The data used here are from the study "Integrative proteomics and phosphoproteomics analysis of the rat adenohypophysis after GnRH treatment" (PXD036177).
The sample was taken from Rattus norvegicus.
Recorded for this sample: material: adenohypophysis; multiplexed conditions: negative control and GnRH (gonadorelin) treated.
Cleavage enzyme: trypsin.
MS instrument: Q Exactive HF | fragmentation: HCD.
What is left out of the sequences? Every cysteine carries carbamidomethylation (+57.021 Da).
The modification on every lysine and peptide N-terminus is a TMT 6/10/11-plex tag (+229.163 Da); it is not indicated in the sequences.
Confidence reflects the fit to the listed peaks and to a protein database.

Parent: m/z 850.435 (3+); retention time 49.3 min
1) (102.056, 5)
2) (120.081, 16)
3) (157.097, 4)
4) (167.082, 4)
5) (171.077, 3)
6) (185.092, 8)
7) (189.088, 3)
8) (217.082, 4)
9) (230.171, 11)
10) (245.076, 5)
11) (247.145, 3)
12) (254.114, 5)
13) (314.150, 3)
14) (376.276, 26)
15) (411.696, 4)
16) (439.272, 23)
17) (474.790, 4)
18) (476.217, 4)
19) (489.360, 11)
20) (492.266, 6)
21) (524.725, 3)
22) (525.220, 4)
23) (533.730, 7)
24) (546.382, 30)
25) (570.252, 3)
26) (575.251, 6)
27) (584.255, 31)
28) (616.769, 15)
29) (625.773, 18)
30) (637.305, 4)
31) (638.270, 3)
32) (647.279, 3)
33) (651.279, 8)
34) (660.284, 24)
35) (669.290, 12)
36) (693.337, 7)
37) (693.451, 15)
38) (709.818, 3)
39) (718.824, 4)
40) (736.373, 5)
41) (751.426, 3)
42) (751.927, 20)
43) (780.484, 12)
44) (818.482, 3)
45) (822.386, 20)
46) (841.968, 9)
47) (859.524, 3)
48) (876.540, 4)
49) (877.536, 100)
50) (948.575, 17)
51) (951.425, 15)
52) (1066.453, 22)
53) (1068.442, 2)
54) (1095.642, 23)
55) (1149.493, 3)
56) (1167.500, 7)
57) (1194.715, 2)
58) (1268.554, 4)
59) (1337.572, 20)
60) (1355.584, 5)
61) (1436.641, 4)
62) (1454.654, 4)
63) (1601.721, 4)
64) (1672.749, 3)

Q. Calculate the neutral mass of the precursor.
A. Evaluating 3 × (m/z − 1.00728) gives 2548.283 Da.

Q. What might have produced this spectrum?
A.
1. FDSNEEDTTSVFAPSFGLK | 0.99

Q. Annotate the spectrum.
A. imm(E) 102.056; imm(F) 120.081; internal-PS-CO 157.097; internal-PS-H2O 167.082; internal-TS-H2O 171.077; internal-PS 185.092; internal-TS 189.088; internal-DT 217.082; cleaved tag 230.171; internal-ED 245.076; internal-VF 247.145; y1 376.276; y6(2+) 439.272; y7(2+) 474.790; y2 489.360; b2 492.266; y3 546.382; b4 693.337; y4 693.451; y5 780.484; b5 822.386; y6-H2O 859.524; y6 877.536; y7 948.575; b6 951.425; b7 1066.453; y8 1095.642; b8-H2O 1149.493; b8 1167.500; y9 1194.715; b9 1268.554; b10-H2O 1337.572; b10 1355.584; b11-H2O 1436.641; b11 1454.654; b12 1601.721; b13 1672.749

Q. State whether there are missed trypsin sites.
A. None.

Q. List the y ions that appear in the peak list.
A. y1, y2, y3, y4, y5, y6, y7, y8 and y9.

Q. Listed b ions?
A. b2, b4, b5, b6, b7, b8, b9, b10, b11, b12 and b13.

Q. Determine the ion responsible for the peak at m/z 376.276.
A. m/z: 376.276 | Ion: y1 | Description: the last residue (K), charge 1+